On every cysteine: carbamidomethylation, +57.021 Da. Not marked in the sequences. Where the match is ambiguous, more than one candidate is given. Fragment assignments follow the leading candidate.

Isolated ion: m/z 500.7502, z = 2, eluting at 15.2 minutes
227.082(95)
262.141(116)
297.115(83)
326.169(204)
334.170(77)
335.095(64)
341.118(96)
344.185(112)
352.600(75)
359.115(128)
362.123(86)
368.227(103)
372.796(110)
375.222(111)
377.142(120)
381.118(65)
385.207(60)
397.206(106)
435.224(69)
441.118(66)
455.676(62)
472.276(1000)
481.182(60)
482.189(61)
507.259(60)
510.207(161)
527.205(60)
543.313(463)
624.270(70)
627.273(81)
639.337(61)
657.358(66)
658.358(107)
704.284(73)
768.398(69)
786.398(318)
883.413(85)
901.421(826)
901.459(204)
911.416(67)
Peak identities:
262.141  y2
375.222  y3
472.276  y4
543.313  y5
657.358  y6
786.398  y7
901.421  y8
639.337  y6-H2O
768.398  y7-H2O
883.413  y8-H2O
326.169  PLD internal
397.206  APLD internal
Match: VDENAPLDK (prob. 0.99)
Modified residues: none; Molecular formula: C42H69N11O17; Calculated monoisotopic mass: 999.4873 Da; Mass error: -1.4 ppm; Explained intensity: 58%; Cleavages seen: 7 of 8; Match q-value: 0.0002; Precursor neutral mass: 999.486 Da; Residues whose order the peaks leave open: D8-K9

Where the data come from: The proteins had been digested by trypsin. Instrument used: timsTOF Pro.